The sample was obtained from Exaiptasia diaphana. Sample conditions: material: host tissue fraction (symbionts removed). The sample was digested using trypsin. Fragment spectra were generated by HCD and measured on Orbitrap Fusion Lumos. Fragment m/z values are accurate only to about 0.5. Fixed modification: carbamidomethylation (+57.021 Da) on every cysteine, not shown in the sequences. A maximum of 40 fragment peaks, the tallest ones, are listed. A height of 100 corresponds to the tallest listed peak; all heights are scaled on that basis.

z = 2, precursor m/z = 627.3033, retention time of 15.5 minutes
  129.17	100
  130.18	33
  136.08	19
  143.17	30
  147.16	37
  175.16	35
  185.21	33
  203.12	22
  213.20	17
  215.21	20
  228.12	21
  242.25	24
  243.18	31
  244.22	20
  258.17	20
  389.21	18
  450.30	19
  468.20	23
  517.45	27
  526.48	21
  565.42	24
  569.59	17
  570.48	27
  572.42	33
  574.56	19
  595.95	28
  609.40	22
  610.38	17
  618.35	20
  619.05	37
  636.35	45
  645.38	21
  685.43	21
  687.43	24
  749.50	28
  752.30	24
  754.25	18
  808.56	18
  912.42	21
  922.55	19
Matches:
1. DSENYKQLEK: 0.99
Chemical formula: C53H84N14O21; Precursor error: -1.2 ppm; Explained intensity: 41%; Species: Exaiptasia diaphana; Order taken from the database: D1-S2, L8-E9
Peak annotations:
  129.17	100 y1-H2O
  130.18	33 ?
  136.08	19 Imm-Y
  143.17	30 ?
  147.16	37 y1
  175.16	35 a2
  185.21	33 b2-H2O
  203.12	22 b2
  213.20	17 ?
  215.21	20 ?
  228.12	21 ?
  242.25	24 ?
  243.18	31 ?
  244.22	20 ?
  258.17	20 y2-H2O
  389.21	18 y3
  450.30	19 ?
  468.20	23 ?
  517.45	27 y4
  526.48	21 y8++
  565.42	24 ?
  569.59	17 ?
  570.48	27 ?
  572.42	33 ?
  574.56	19 ?
  595.95	28 ?
  609.40	22 b5
  610.38	17 ?
  618.35	20 precursor-H2O++
  619.05	37 ?
  636.35	45 ?
  645.38	21 y5
  685.43	21 ?
  687.43	24 ?
  749.50	28 ?
  752.30	24 ?
  754.25	18 ?
  808.56	18 y6
  912.42	21 ?
  922.55	19 y7